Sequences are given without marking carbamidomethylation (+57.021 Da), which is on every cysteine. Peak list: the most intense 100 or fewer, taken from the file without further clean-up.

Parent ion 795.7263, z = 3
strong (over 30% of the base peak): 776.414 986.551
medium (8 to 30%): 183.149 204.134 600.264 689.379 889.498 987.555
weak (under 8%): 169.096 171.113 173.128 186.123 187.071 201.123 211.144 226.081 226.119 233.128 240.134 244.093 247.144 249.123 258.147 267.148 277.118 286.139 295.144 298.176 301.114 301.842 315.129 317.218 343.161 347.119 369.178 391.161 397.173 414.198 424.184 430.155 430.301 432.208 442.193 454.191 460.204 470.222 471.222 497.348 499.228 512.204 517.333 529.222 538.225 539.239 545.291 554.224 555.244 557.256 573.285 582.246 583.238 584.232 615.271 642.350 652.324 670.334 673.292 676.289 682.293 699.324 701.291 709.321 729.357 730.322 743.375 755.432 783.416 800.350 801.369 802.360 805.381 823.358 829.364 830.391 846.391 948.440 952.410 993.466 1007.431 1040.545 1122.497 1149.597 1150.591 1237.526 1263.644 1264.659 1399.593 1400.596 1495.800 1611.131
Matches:
1. AVDANEVFFENYPISGDSLIGK (prob. 0.99)
Molecular formula: C108H161N25O36
Calculated monoisotopic mass: 2384.1536 Da
Error: +1.5 ppm
Backbone bonds with an ion: 16 of 21
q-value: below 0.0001
From protein: Acyl-CoA dehydrogenase (SMACR_00284, A0A8S9A854)
Location: 252-273
Ions assigned:
ion	m/z
b2	171.11
IS-CO internal	173.13
PI-CO internal	183.15
y2-H2O	186.12
DA internal	187.07
IS internal	201.12
y2	204.13
PI internal	211.14
NE-H2O internal	226.08
NE internal	244.09
VF internal	247.14
FE-CO internal	249.12
a3	258.15
FF-CO internal	267.15
FE internal	277.12
b3	286.14
FF internal	295.14
PIS internal	298.18
DAN internal	301.11
ANE internal	315.13
y3	317.22
NEV internal	343.16
SGDS internal	347.12
FEN internal	391.16
ANEV internal	414.20
FFE internal	424.18
DANE internal	430.16
y4	430.30
b5-NH3	454.19
PISGD internal	470.22
PISGD internal isotope	471.22
y5	517.33
FFEN internal	538.23
FENY internal	554.22
PISGDS internal	557.26
b6-H2O	582.25
b6-NH3	583.24
b6	600.26
b7-NH3	682.29
y7	689.38
b7	699.32
y8	776.41
b8-NH3	829.36
b8	846.39
y9	889.50
y10	986.55
y10 isotope	987.56
b9	993.47
b10	1122.50
y11	1149.60
y12	1263.64
b12	1399.59
b12 isotope	1400.60

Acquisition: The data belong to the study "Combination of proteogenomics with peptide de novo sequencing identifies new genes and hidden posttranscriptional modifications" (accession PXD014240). The sample derives from Sordaria macrospora. Conditions of this sample: strain: R19027 (wild type); genotype: wild type; genome: PRJNA391581; material: mycelium; time: 7 days; medium: BMM liquid medium; method: trypsin digestion, pH 8. enzyme=trypsin.